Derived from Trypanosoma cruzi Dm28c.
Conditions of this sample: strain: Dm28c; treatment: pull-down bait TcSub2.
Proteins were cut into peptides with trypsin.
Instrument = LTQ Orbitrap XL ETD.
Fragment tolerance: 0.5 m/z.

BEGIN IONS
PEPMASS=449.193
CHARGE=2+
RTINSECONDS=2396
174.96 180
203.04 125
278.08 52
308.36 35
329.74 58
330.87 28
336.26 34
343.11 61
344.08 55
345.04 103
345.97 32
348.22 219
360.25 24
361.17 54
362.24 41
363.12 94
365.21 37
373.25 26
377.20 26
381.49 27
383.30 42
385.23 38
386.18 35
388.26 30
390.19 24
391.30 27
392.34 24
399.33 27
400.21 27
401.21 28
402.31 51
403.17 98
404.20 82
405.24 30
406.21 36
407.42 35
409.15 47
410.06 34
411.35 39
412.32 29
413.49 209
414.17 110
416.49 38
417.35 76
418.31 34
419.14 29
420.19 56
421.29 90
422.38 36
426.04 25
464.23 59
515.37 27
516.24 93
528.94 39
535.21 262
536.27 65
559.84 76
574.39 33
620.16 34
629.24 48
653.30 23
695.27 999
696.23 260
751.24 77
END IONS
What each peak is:
* 174.96 = a2
* 203.04 = b2
* 278.08 = y2
* 345.04 = b3-H2O
* 348.22 = y5^2+
* 363.12 = b3
* 414.17 = y6^2+
* 464.23 = y3
* 535.21 = y4
* 536.27 = y4 iso1
* 620.16 = b5
* 695.27 = y5
* 696.23 = y5 iso1
* 751.24 = b6
Peptide: AMC(+57.02)AWMK, probability 99%
Mods: carbamidomethylation on C3
Calculated mass: 896.3707 Da
Intensity explained: 54%
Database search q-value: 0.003
Observed mass: 896.371 Da
Stretches of unproven order: none